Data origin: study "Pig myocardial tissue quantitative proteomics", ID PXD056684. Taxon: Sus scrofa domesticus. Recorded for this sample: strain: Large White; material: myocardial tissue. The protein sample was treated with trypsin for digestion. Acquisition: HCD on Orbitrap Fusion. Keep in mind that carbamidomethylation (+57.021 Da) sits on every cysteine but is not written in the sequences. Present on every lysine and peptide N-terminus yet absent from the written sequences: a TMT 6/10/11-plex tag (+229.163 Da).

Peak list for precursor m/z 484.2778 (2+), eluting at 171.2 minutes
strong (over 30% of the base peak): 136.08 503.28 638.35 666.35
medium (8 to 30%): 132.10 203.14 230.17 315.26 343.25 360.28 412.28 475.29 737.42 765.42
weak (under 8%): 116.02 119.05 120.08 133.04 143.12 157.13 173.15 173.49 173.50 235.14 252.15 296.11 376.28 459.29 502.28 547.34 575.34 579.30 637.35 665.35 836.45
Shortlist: {"LFGM(ox)AAL": "99%"}
Mods: oxidation on M4 | Calculated mass: 966.5411 Da | Mass error: -0.1 ppm | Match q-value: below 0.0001 | Observed mass: 966.541 Da
Labelled peaks: immonium F 120.08, y1 132.10, y2 203.14, intact tag 230.17, a1 315.26, b1 343.25, b3 547.34, a5 737.42, b5 765.42, b6 836.45